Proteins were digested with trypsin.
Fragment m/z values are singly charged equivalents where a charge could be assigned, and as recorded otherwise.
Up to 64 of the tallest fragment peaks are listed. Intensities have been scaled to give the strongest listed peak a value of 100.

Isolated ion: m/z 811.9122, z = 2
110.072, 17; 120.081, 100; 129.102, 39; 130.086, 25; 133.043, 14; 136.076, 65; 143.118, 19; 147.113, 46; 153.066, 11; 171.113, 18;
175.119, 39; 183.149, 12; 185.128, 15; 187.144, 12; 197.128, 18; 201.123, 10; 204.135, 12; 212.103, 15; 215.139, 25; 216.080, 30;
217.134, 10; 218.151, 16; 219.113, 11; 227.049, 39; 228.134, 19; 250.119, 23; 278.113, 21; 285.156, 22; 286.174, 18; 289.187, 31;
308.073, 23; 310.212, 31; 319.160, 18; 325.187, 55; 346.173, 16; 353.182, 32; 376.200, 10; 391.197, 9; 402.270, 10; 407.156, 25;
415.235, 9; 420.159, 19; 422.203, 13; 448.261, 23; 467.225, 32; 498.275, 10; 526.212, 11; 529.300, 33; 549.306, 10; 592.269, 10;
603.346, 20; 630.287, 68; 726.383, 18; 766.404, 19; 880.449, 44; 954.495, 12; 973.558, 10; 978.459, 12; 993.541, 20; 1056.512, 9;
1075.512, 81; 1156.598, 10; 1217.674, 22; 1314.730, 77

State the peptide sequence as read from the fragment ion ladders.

Precursor record: m/z 811.9122 | charge 2+ | neutral mass 1621.810 Da.

Reading the y ions from the C-terminus, with water plus a proton (19.018) as the start:
y1 147.113: +128.095 = K
y2 218.151: +71.038 = A
y3 289.187: +71.036 = A
y4 402.270: +113.083 = L/I
y6 603.346: +201.076 = a gap that fits N + S (order open)
y7 766.404: +163.058 = Y
y8 880.449: +114.045 = N
y9 993.541: +113.092 = L/I
y10 1156.598: +163.057 = Y
How far from the last y ion to MH+? 466.22 = a gap, left open

b-ion series, N-terminus onward, starting at 1.007 (a proton):
b? 353.182: +352.175 = a gap, left open
b? 467.225: +114.043 = N
b? 630.287: +163.062 = Y

Sequence with mass gaps: {352.175}NYLNY{201.076}LAAK. L is written for L/I.

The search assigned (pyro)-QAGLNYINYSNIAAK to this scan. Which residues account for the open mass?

352.175 Da is (pyro)-QAGL, whose residues add up to 352.175.
201.076 Da is SN, whose residues add up to 201.075.
Whole peptide: calculated 1621.810 Da, measured 1621.810.

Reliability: 99%
Annotation: 147.113: y1 +K, 218.151: y2 +A, 289.187: y3 +A, 402.270: y4 +I, 603.346: y6 +SN, 766.404: y7 +Y, 880.449: y8 +N, 993.541: y9 +I, 1156.598: y10 +Y, 353.182: b4, 467.225: b5 +N, 630.287: b6 +Y, 129.102: y1-H2O, 130.086: y1-NH3, 201.123: y2-NH3, 212.103: a3, 325.187: a4, 285.156: int. GLN, 391.197: int. LNY, 136.076: immonium Y